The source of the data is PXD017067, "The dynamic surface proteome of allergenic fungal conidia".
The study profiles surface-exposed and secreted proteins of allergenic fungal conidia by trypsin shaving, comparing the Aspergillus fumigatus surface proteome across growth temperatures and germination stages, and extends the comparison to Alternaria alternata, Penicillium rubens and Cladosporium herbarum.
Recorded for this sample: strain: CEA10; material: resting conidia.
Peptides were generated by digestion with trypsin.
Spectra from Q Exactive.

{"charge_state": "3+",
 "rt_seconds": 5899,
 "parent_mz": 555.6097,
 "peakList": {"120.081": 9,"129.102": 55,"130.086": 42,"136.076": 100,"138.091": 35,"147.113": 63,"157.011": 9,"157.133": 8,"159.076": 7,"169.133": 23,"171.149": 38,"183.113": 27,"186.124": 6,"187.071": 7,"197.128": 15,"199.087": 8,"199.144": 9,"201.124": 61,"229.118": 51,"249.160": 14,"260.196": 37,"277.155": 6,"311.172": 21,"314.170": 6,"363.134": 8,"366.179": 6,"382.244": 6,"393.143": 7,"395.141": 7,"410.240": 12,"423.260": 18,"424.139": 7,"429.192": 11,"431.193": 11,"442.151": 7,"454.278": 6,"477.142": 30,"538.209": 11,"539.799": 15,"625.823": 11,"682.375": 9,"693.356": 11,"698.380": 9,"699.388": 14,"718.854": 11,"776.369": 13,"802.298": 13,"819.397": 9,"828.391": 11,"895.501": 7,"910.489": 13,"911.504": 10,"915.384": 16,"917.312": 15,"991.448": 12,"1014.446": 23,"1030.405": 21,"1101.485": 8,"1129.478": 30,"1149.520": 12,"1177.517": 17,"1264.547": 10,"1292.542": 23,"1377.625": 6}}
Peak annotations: y1 = 147.113, y2 = 260.196, y3 = 423.260, y9++ = 539.799, y11++ = 625.823, y13++ = 718.854, y14++ = 776.369, b2 = 229.118, b9 = 915.384, b10 = 1030.405, y1-H2O = 129.102, y1-NH3 = 130.086, a2 = 201.124, Imm-Y = 136.076
Candidate: IDADGDGRDDLVYIK [0.99]
PTMs: none; Elemental formula: C71H113N19O27; Calculated monoisotopic mass: 1663.8053 Da; Mass error: +1.2 ppm; Share of listed intensity explained: 45%; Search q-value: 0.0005; Protein: FG-GAP repeat protein, putative (AFUA_1G04130, Q4WK08); Neutral mass: 1663.807 Da; Termini: one end was not made by the enzyme